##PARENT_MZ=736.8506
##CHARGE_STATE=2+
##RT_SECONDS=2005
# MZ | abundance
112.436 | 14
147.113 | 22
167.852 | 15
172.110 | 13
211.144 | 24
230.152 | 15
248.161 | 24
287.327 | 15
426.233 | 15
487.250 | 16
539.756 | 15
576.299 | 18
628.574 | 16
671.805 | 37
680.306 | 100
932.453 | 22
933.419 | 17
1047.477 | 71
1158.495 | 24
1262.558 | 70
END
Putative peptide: LPSQNNNEAQQ(deam)TK (confidence 55%); alternatively LPSQNNNEAQ(deam)QTK (confidence 30%); alternatively another sequence or form (confidence 15%)
Source protein: Small ribosomal subunit protein uS9m (MRPS9, P38120) | Position in protein: 68-80 | Neutral mass: 1471.687 Da
Fragment ions for the first candidate: 680.306 y12^2, 1047.477 y9, 1262.558 y11, 671.805 y12-17^2, 1158.495 y10-17, 248.161 y2, 211.144 b2, 147.113 y1, 576.299 y5, 933.419 y8, 487.250 y4-18, 230.152 y2-18, 426.233 b4

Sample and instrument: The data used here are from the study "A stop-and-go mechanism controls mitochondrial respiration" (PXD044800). In terms of species, the sample is from Saccharomyces cerevisiae. Experimental condition: material: mitochondria. Digestion protease: trypsin. Instrument = Orbitrap Exploris 480.